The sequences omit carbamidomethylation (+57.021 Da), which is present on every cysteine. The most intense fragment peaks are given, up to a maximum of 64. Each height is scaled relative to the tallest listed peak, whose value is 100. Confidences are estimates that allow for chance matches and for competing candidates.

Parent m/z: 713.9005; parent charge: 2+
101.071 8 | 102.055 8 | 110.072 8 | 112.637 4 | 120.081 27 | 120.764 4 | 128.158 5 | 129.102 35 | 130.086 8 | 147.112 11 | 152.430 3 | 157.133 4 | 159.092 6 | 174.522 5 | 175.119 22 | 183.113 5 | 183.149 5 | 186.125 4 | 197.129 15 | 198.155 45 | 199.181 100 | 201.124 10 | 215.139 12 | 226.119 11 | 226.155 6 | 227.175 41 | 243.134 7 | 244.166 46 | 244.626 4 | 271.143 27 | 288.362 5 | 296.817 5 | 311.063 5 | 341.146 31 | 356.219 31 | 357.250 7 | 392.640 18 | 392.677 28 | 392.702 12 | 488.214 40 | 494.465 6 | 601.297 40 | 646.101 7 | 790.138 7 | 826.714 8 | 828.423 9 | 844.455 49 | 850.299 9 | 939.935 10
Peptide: LIELNPQDFIPK (confidence 0.99)
Mods: none | Elemental formula: C67H107N15O19 | Monoisotopic mass: 1425.7868 Da | Precursor mass error: -0.2 ppm | Matched intensity: 59% | Species: Schistosoma mansoni | Stretches of unproven order: L4-N5, P6-F9
Assignments:
mz,ion
101.071,imm(Q)
102.055,imm(E)
120.081,imm(F)
129.102,y1-H2O
130.086,y1-NH3
147.112,y1
199.181,a2
226.155,y2-H2O
227.175,b2
244.166,y2
341.146,internal-PQD
356.219,b3
357.250,y3
488.214,internal-PQDF
601.297,internal-PQDFI
844.455,y7

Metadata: The sample is from Schistosoma mansoni. Conditions of this sample: material: esophageal fragment; time: adult, 45 days after mouse infection. Protein digestion was performed with trypsin.